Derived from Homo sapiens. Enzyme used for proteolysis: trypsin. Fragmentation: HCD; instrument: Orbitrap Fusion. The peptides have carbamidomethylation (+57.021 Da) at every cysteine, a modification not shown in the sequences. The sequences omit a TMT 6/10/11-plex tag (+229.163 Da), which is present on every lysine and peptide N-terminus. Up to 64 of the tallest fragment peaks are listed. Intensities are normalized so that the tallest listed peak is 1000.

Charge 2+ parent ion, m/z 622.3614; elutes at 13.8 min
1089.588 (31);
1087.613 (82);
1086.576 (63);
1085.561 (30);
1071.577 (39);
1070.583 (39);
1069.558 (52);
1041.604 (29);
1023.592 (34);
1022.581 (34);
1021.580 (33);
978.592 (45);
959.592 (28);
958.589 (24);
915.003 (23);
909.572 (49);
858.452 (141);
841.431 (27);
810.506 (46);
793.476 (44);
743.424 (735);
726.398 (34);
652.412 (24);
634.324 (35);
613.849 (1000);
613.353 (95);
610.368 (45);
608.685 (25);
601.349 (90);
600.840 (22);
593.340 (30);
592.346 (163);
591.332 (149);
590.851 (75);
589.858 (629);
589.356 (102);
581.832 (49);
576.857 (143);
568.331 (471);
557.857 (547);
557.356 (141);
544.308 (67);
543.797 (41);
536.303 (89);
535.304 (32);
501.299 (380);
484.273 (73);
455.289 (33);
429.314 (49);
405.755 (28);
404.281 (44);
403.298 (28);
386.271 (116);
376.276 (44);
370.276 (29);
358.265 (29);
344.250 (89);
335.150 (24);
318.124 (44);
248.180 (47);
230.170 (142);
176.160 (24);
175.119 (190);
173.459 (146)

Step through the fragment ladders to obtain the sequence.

The uncharged mass of the precursor at m/z 622.3614 (2+) is 1242.708 Da.

From the C-terminus, the y series, with water plus one proton (19.018) as its origin:
y1 175.119: +156.101 = R
y2 335.150: +160.031 = C(+57.02)
y 743.424: +408.274 = an unread stretch
y 858.452: +115.028 = D
From the end of the y ladder to the whole peptide (MH+): 385.26 = R with the terminal +229.16

b series | from N-terminus | start H+ (1.007):
b1 386.271: +385.264 = R with the terminal +229.16
b2 501.299: +115.028 = D
b 810.506: +309.207 = an unread stretch
b 909.572: +99.066 = V
Step from the last b ion to MH+ less water: 316.13 = a gap that could be C(+57.02) + R

Combined: RD{309.207}VCR. These steps give only the mass of each gap.

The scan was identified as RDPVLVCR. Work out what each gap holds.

PVL weighs 309.205, for the gap of 309.207.
The whole peptide comes to 1242.707 Da, against 1242.708 measured.

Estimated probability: 95%
Interpreted peaks: 175.119 y1 | 335.150 y2 | 743.424 y6 | 858.452 y7 | 386.271 b1 | 501.299 b2 | 810.506 b5 | 405.755 b5^2 | 909.572 b6 | 455.289 b6^2 | 535.304 b7^2 | 318.124 y2-17 | 726.398 y6-17 | 841.431 y7-17 | 484.273 b2-17 | 793.476 b5-17 | 613.353 p-18^2 | 613.849 p-17^2 | 230.170 cleaved tag